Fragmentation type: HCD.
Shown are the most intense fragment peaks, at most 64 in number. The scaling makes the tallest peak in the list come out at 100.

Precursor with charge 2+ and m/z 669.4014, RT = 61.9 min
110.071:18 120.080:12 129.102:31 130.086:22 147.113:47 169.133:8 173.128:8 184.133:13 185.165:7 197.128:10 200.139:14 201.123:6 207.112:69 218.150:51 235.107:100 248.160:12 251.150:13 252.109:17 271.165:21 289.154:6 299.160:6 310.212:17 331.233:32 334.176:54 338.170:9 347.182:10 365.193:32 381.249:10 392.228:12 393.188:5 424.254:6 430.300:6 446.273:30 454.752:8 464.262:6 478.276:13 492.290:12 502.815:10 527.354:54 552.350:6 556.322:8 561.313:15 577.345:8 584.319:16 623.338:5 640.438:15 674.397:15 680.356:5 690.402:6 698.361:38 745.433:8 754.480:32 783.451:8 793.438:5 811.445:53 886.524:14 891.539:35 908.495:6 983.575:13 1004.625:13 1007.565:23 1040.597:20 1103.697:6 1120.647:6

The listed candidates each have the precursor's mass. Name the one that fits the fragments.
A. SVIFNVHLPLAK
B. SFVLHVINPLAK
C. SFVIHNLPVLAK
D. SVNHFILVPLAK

C, namely SFVIHNLPVLAK. The matched b and y ions number 8 for A, 15 for B, 22 for C and 9 for D.

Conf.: 99%
Peak assignments:
| m/z | ion |
|---|---|
| 110.071 | imm. H |
| 120.080 | imm. F |
| 129.102 | y1-H2O |
| 130.086 | y1-NH3 |
| 147.113 | y1 |
| 169.133 | internal PV-CO |
| 197.128 | internal PV |
| 200.139 | y2-H2O |
| 201.123 | y2-NH3 |
| 207.112 | a2 |
| 218.150 | y2 |
| 235.107 | b2 |
| 251.150 | internal IH |
| 252.109 | internal HN |
| 310.212 | internal LPV |
| 331.233 | y3 |
| 334.176 | b3 |
| 365.193 | internal IHN |
| 381.249 | internal PVLA |
| 424.254 | internal NLPV |
| 430.300 | y4 |
| 446.273 | y8^2 |
| 454.752 | b8^2 |
| 464.262 | internal VIHN |
| 478.276 | internal IHNL |
| 502.815 | y9^2 |
| 527.354 | y5 |
| 552.350 | y10^2 |
| 556.322 | a5 |
| 584.319 | b5 |
| 640.438 | y6 |
| 680.356 | b6-H2O |
| 698.361 | b6 |
| 754.480 | y7 |
| 783.451 | a7 |
| 793.438 | b7-H2O |
| 811.445 | b7 |
| 891.539 | y8 |
| 908.495 | b8 |
| 1004.625 | y9 |
| 1007.565 | b9 |
| 1103.697 | y10 |
| 1120.647 | b10 |